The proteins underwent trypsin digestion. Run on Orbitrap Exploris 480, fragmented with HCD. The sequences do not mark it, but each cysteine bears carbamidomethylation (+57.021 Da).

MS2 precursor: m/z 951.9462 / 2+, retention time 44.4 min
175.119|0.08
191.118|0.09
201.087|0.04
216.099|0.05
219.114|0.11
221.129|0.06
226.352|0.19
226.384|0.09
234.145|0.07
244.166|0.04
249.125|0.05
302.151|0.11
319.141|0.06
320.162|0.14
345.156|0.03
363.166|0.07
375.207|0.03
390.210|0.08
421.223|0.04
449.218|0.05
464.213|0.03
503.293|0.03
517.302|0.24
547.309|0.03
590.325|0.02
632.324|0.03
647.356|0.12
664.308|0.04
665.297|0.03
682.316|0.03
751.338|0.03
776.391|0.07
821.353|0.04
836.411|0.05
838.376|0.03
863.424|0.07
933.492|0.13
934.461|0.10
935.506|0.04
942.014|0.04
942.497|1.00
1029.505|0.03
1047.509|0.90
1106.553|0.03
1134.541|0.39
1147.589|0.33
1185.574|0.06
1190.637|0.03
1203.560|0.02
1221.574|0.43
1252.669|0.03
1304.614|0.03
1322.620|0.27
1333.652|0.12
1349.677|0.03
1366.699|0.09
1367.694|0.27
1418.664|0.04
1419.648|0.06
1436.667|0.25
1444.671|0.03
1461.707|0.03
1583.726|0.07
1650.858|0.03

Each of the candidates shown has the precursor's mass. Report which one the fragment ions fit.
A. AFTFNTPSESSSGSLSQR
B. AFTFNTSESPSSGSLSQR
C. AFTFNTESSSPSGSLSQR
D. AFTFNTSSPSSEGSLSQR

AFTFNTSSPSSEGSLSQR, listed as D. Ion matches (b and y): 12 for A, 13 for B, 12 for C and 15 for D.

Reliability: very high, 99%
What each peak is:
y10+ 1047.509
y12+ 1221.574
y11+ 1134.541
y13+ 1322.620
y14+ 1436.667
b3+ 320.162
b3-H2O+ 302.151
b2+ 219.114
a2+ 191.118
y1+ 175.119
y3+ 390.210
y7+ 776.391
y8+ 863.424
y15+ 1583.726
internal TFN 363.166
internal FT-CO 221.129
y14-NH3+ 1419.648
internal FT 249.125
b4-H2O+ 449.218
internal NT 216.099
b6-H2O+ 664.308
y14-H2O+ 1418.664
b6+ 682.316
b7-H2O+ 751.338
b8-H2O+ 838.376
y13-H2O+ 1304.614
y4+ 503.293
b6-NH3+ 665.297
y10-H2O+ 1029.505
internal TFNT 464.213
internal TFN-H2O 345.156
y5+ 590.325
y12-H2O+ 1203.560